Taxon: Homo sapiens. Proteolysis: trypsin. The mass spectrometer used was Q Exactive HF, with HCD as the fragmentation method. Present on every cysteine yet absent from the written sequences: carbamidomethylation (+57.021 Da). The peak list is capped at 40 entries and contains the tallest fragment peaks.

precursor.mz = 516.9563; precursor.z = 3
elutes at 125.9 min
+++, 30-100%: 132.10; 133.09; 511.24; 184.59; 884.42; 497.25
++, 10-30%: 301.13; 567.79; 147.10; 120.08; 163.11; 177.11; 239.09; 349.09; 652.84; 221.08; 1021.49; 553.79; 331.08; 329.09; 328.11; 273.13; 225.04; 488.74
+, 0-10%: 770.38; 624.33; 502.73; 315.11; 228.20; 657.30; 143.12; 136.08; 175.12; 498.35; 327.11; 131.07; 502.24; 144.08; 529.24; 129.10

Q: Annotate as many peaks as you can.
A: y_1+ +L at 132.10; b_2+ +HY at 301.13; b_4+ +LD at 529.24; b_5+ +Q at 657.30; b_6+ +L at 770.38; b_7+ +N at 884.42; b_8+ +H at 1021.49; b_8++ at 511.24; b_9++ +I at 567.79; b_10++ +L at 624.33; b_11++ +G at 652.84; b_8-H2O++ at 502.24; b_8-NH3++ at 502.73; a_2+ at 273.13; immonium Y at 136.08

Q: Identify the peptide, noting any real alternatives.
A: {"HYLDQLNHILGIL": "secure, 99%"}

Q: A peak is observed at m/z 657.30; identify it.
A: m/z 657.30 is b_5+: the first 5 residues (HYLDQ), charge 1+.

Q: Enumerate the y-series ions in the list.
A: y1.

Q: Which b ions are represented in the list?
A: b2, b4, b5, b6, b7, b8, b9, b10 and b11.

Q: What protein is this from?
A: Mitogen-activated protein kinase 1 (MAPK1, P28482), residues 232 to 244 (shared; other genes: 1).